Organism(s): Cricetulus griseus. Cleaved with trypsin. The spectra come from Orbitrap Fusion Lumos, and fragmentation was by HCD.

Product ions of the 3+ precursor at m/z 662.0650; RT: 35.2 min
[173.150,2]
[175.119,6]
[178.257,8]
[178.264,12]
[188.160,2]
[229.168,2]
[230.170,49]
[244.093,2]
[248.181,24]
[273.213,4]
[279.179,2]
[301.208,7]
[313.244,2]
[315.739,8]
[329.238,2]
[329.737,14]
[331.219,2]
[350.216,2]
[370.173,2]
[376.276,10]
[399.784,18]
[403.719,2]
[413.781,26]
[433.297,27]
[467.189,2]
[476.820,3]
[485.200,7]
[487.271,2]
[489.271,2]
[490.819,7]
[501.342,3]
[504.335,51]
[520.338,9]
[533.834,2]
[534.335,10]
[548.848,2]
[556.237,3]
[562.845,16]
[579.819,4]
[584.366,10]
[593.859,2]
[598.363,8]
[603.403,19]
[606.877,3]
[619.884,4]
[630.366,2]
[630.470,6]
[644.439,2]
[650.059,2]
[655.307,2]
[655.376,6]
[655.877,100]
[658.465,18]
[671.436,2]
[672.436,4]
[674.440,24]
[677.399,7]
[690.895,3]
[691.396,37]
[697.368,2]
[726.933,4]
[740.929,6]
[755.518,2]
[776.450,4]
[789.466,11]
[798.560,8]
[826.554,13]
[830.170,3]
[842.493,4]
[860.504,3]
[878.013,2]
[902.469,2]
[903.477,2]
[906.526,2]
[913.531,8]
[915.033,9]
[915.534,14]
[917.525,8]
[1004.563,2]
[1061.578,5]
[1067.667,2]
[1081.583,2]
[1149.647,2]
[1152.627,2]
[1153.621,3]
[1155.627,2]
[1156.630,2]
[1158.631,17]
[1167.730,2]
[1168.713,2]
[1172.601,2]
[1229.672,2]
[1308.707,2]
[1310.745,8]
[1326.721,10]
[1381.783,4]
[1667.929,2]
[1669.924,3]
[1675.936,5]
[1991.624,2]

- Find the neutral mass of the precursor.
  1983.173 Da, calculated as (m/z − 1.00728) × 3.

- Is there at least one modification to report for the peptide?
  Yes, this peptide carries a TMT 6/10/11-plex tag on the N-terminus, a TMT 6/10/11-plex tag on K2 and a TMT 6/10/11-plex tag on K15.

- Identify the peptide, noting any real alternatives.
  [TMT6plex]-AK[TMT6plex]PAPGSGADAVAGK[TMT6plex]
Certainty: very high, 99%

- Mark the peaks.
  376.276: y(1) +K[TMT6plex]
433.297: y(2) +G
504.335: y(3) +A
603.403: y(4) +V
674.440: y(5) +A
789.466: y(6) +D
860.504: y(7) +A
917.525: y(8) +G
1004.563: y(9) +S
1061.578: y(10) +G
1158.631: y(11) +P
579.819: y(11)^2
1229.672: y(12) +A
1326.721: y(13) +P
842.493: y(14)^2 +K[TMT6plex]
301.208: b(1) +[TMT6plex]-A
658.465: b(2) +K[TMT6plex]
329.737: b(2)^2
755.518: b(3) +P
826.554: b(4) +A
413.781: b(4)^2
490.819: b(6)^2 +PG
1067.667: b(7) +S
534.335: b(7)^2
562.845: b(8)^2 +G
598.363: b(9)^2 +A
1310.745: b(10) +D
655.877: b(10)^2
1381.783: b(11) +A
691.396: b(11)^2
740.929: b(12)^2 +V
776.450: b(13)^2 +A
1308.707: y(13)-H2O
273.213: a(1)
630.470: a(2)
798.560: a(4)
244.093: int(GAD)
370.173: int(PGSGA)
485.200: int(PGSGAD)
230.170: tag ion